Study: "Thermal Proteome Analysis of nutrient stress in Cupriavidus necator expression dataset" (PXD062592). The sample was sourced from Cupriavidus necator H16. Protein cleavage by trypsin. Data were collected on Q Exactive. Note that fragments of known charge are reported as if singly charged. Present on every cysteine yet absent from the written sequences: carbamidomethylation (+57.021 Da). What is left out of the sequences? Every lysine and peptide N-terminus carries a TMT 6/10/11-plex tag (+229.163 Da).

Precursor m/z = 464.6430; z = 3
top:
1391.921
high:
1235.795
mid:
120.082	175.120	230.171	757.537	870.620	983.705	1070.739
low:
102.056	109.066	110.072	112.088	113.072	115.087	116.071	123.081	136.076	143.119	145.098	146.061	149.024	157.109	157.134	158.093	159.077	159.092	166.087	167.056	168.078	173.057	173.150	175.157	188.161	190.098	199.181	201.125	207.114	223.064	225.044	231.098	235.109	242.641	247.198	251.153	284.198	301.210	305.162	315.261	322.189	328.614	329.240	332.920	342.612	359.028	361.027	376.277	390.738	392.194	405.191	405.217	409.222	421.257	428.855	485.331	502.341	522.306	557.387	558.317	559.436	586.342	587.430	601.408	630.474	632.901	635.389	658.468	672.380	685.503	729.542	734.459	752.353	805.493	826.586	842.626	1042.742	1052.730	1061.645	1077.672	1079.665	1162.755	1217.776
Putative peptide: KAVLLSFR, 99%
Modifications: only the fixed ones | Molecular formula: C60[13C]8H116N14[15N]2O14 | Calculated monoisotopic mass: 1390.9066 Da | Mass error: +0.4 ppm | Share of listed intensity explained: 58% | Organism: Cupriavidus necator
Peak annotations: imm. R-NH3 112.088, imm. F 120.082, y1-H2O 157.109, y1-NH3 158.093, y1 175.120, whole tag 230.171, internal-AVL 284.198, y2-NH3 305.162, y2 322.189, y3-NH3 392.194, y3 409.222, y4 522.306, a1 559.436, b1 587.430, a2 630.474, y5 635.389, b2 658.468, a3 729.542, y6 734.459, b3 757.537, y7 805.493, a4 842.626, b4 870.620, b5 983.705, a6 1042.742, b6-H2O 1052.730, b6 1070.739, precursor 1391.921